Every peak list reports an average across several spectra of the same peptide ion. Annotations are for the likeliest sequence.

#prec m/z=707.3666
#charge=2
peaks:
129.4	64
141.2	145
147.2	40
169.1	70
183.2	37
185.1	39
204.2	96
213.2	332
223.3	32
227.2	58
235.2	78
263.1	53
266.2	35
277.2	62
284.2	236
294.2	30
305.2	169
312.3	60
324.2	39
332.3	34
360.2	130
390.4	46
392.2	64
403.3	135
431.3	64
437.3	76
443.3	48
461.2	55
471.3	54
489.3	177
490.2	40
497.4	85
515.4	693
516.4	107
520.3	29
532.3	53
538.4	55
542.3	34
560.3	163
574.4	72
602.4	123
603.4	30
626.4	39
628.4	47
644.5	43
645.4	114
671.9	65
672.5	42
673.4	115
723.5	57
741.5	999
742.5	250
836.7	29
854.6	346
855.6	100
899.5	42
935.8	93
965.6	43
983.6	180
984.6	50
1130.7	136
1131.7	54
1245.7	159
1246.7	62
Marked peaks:
y1+	147.2
y2+	204.2
y3+	305.2
y5+	515.4
y6+	644.5
y7+	741.5
y8+	854.6
y9+	983.6
y10+	1130.7
y11+	1245.7
y12++	671.9
b2+	169.1
b3+	284.2
b4+	431.3
b5+	560.3
b6+	673.4
b8+	899.5
y5-H2O+	497.4
y6-H2O+	626.4
y7-H2O+	723.5
y8-H2O+	836.7
y9-H2O+	965.6
b3-H2O+	266.2
b5-H2O+	542.3
a2+	141.2
a4+	403.3
a5+	532.3
a6+	645.4
y5+ iso1	516.4
y7+ iso1	742.5
y8+ iso1	855.6
y9+ iso1	984.6
y10+ iso1	1131.7
y11+ iso1	1246.7
Best match: APDFELPEPLTGK (firm, 99%)
Mods: none
Monoisotopic mass: 1412.7187 Da
Intensity explained: 70%
Order taken from the database: P9-L10

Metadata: Organism(s): Zea mays. Peptide fragmentation: HCD. Expect fragment mass errors of up to 0.5 m/z.